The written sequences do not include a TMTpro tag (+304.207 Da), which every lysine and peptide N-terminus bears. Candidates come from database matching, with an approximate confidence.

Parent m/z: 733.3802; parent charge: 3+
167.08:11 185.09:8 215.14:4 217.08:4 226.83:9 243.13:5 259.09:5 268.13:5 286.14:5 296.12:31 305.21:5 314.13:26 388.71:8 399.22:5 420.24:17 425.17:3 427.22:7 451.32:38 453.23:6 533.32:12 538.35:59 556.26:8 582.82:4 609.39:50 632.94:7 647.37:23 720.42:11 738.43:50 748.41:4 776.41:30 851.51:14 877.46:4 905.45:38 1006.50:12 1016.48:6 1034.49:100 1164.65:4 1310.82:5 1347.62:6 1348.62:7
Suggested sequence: DLNEEEPSEIEASK
Reliability: almost certain
PTMs: only the fixed ones; Formula: C81[13C]14H154N18[15N]4O36; Calculated mass: 2197.1247 Da; Source protein: Succinate--CoA ligase [ADP-forming] subunit beta (sucC, Q6MGW1); Precursor neutral mass: 2197.119 Da; Residues whose order the peaks leave open: P7-E9
What each peak is:
ion	m/z
internal PS-H2O	167.08
internal PS	185.09
internal EI-CO	215.14
internal SE	217.08
internal EI	243.13
internal EE	259.09
internal EPS-H2O	296.12
tag ion	305.21
internal EPS	314.13
b1	420.24
internal PSEI	427.22
y1	451.32
b2	533.32
y2	538.35
internal PSEIE	556.26
y8++	582.82
y3	609.39
b3	647.37
y4-H2O	720.42
y4	738.43
a4	748.41
b4	776.41
y5	851.51
a5	877.46
b5	905.45
a6	1006.50
b6-H2O	1016.48
b6	1034.49
y8	1164.65
b9	1347.62
b9 13C	1348.62

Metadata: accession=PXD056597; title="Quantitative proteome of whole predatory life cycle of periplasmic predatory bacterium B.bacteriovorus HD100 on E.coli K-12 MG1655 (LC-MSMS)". The specimen is from Bdellovibrio bacteriovorus HD100. Conditions of this sample: strain: HD100 and K-12 MG1655; material: cell pellet; genotype: wild type; medium: Ca/HEPES buffer. Protein cleavage by trypsin. Instrument = Orbitrap Fusion Lumos.